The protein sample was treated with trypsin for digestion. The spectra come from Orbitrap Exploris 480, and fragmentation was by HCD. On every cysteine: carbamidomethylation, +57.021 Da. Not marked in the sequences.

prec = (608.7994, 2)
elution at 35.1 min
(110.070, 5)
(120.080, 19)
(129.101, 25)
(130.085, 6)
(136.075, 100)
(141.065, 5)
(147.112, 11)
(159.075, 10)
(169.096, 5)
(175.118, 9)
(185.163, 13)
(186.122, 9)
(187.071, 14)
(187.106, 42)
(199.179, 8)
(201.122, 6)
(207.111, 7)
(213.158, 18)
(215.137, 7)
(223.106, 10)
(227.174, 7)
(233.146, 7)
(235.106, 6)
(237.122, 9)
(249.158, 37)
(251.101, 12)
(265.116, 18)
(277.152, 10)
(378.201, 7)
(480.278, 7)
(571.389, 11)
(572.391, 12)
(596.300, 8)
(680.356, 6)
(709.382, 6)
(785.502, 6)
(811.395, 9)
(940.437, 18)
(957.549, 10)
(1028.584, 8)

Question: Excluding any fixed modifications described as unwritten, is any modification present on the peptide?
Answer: Negative.

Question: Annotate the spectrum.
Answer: 129.10: y1-H2O; 130.09: y1-NH3; 136.08: imm. Y; 147.11: y1; 249.16: a2; 277.15: b2; 378.20: a3; 480.28: y4; 680.36: y6; 811.40: y7; 940.44: y8

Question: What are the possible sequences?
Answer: YLEMAEGYIK
Probability: 99%
Could also be: n/a

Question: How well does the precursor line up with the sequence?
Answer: A theoretical m/z of 608.7996 puts the error at -0.3 ppm.

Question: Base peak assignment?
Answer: m/z 136.075 is identified as imm. Y, representing the immonium ion of tyrosine.

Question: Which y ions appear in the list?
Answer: y1, y4, y6, y7 and y8.

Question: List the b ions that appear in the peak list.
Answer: b2.